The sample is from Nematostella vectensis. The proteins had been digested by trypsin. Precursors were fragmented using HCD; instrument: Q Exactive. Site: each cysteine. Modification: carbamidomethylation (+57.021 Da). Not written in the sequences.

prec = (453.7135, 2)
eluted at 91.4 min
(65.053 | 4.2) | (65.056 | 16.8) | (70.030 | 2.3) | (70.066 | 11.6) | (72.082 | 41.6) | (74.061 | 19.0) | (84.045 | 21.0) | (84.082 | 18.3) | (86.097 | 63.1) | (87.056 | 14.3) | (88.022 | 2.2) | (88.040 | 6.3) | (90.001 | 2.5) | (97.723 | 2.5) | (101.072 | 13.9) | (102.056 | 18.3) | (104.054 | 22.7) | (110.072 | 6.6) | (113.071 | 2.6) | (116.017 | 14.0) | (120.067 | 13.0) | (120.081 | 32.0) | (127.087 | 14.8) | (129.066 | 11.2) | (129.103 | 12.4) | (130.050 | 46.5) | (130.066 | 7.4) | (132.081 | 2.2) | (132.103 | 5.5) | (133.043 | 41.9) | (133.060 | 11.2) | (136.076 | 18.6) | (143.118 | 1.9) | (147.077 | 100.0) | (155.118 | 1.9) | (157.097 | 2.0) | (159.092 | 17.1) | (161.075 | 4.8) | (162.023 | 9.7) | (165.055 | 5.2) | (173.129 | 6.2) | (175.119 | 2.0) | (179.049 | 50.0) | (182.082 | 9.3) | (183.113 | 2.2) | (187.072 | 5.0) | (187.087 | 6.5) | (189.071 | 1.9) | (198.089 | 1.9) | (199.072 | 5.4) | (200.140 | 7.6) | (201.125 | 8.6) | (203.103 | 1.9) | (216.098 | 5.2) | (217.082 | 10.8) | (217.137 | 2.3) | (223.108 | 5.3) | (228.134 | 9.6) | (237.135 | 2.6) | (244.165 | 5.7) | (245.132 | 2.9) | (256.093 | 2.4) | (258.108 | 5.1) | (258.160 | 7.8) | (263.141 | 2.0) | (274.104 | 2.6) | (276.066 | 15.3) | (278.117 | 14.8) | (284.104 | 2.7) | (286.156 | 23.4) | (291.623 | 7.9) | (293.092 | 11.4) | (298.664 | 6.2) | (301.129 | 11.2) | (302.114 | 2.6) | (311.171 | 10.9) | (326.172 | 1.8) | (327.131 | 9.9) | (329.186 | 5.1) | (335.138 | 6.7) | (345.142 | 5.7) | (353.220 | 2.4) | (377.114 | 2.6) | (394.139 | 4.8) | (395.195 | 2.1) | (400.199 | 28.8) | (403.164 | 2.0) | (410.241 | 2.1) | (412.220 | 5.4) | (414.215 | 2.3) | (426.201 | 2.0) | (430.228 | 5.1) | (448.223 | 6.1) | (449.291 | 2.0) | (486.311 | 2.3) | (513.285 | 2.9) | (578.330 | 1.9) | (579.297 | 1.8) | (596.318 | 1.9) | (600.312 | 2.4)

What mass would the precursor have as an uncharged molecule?
It comes to 905.412 Da, via (m/z − 1.00728) × 2.

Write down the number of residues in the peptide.
It has 7 residues.

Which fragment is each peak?
imm V at 72.082; imm T at 74.061; imm L/I at 86.097; imm N at 87.056; imm C(cam) at 133.043; imm W at 159.092; y1 at 179.049; a2 at 258.160; y2-NH3 at 276.066; b2 at 286.156; y2 at 293.092; internal-NLT-H2O at 311.171; internal-NLT at 329.186; y3-NH3 at 377.114; y3 at 394.139; b3 at 400.199; internal-WNL at 414.215; b4 at 513.285; b5-H2O at 596.318

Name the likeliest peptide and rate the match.
1. VWNLTNC (confidence 95%)

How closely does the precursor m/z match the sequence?
Calculation gives m/z 453.7105, hence an error of +6.5 ppm.

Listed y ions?
y1, y2 and y3.

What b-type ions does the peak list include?
b2, b3 and b4.